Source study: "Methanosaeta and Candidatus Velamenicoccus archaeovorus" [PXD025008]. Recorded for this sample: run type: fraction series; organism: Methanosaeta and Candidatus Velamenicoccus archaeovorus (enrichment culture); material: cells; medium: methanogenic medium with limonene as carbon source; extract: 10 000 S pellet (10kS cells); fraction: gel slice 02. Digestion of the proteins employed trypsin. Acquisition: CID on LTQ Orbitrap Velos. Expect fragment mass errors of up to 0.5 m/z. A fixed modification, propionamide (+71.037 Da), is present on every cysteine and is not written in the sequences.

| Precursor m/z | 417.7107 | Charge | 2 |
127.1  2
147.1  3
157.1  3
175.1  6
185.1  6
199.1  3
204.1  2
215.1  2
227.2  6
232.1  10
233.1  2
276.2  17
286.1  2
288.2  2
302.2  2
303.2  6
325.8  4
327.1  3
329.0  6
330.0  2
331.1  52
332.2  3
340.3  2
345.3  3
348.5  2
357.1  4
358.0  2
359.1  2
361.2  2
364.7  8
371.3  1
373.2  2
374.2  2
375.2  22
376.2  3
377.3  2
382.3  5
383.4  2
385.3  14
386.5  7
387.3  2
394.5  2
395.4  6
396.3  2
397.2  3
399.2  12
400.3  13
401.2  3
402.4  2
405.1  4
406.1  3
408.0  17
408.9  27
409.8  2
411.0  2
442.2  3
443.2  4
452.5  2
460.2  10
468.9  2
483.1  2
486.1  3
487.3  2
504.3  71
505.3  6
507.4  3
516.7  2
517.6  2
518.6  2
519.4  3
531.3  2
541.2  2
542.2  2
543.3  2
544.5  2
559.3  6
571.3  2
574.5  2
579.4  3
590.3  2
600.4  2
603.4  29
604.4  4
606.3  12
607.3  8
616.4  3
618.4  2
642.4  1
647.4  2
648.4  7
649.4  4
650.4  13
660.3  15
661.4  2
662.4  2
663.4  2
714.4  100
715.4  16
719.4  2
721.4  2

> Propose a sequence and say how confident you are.
CGVEVTR
Confidence in the match: very strong, 99%
Also possible: -

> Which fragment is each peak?
147.1 is a1, 175.1 is y1, 232.1 is b2, 276.2 is y2, 303.2 is a3, 331.1 is b3, 375.2 is y3, 376.2 is y3 isotope, 408.9 is precursor-H2O(2+), 442.2 is b4-H2O, 460.2 is b4, 504.3 is y4, 505.3 is y4 isotope, 531.3 is a5, 559.3 is b5, 603.4 is y5, 604.4 is y5 isotope, 660.3 is y6 or b6

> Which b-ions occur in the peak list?
b2, b3, b4 and b5.

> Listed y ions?
y1, y2, y3, y4 and y5.

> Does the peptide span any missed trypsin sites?
No.